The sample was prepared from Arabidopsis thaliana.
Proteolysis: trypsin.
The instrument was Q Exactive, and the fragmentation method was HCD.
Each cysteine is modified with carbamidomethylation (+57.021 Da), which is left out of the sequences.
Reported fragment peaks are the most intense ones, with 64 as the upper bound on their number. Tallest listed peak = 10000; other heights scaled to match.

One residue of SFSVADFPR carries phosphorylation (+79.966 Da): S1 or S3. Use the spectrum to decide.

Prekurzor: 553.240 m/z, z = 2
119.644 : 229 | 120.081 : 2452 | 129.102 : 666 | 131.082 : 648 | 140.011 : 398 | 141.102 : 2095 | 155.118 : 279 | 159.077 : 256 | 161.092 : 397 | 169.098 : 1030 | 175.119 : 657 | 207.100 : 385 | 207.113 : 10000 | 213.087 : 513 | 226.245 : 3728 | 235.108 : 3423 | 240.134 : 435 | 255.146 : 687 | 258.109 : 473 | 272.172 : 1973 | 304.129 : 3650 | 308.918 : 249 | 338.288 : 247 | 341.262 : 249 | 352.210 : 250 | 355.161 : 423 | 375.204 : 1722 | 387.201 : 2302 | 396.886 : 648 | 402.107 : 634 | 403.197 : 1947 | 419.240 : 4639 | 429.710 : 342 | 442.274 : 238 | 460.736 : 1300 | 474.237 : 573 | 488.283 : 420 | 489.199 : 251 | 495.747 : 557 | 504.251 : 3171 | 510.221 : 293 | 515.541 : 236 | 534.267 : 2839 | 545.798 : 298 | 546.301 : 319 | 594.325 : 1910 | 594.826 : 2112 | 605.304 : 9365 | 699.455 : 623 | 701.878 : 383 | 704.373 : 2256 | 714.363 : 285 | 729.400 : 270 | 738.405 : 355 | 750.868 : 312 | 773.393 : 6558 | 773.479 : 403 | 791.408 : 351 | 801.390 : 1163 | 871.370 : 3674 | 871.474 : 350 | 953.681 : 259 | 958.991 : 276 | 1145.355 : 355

The modification resides on S3; written in full, SFS[Phospho]VADFPR. Ion evidence (b_2 at 235.108 and y_7 at 871.370) fits S3, not S1.

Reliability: almost certain
Assignments:
- 120.081: Imm-F
- 175.119: y_1
- 207.113: a_2
- 235.108: b_2
- 255.146: y_2-NH3
- 272.172: y_2
- 304.129: b_3-H3PO4
- 387.201: y_7-H3PO4++
- 402.107: b_3
- 403.197: b_4-H3PO4
- 419.240: y_3
- 460.736: y_8-H3PO4++
- 474.237: b_5-H3PO4
- 504.251: precursor-H3PO4++
- 534.267: y_4
- 605.304: y_5
- 704.373: y_6
- 773.393: y_7-H3PO4
- 871.370: y_7